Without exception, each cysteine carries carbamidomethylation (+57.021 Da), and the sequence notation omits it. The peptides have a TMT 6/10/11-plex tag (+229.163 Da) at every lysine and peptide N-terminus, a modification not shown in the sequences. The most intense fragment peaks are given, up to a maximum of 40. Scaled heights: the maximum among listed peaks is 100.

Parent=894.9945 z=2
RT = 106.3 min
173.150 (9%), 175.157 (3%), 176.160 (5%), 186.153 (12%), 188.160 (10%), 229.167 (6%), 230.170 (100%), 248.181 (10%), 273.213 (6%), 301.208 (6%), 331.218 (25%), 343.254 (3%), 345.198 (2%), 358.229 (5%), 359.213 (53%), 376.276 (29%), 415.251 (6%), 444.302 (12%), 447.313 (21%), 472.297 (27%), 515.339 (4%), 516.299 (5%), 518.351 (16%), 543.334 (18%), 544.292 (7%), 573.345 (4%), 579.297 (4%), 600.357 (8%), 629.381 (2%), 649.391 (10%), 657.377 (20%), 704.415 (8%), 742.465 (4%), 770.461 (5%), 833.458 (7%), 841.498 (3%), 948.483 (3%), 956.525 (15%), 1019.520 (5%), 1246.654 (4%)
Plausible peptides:
  ELAGGIADEGEAAK (confidence 0.99)
Formula: C71[13C]8H131N17[15N]2O27; Explained intensity: 77%; Cleavages seen: 12 of 13; Order not shown by the fragments: G10-E11
Interpreted peaks: y1 (376.276), y2 (447.313), y3 (518.351), y5 (704.415), y6 (833.458), y7 (948.483), y8 (1019.520), y11 (1246.654), b1 (359.213), b2 (472.297), b3 (543.334), b4 (600.357), b5 (657.377), b6 (770.461), b7 (841.498), b8 (956.525), y4-H2O (629.381), a1 (331.218), a2 (444.302), a3 (515.339), a6 (742.465), tag ion (230.170)

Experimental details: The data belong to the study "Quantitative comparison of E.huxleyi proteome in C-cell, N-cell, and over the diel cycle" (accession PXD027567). The sample originates from Emiliania huxleyi. The protein sample was treated with trypsin for digestion. Run on Q Exactive HF, fragmented with HCD.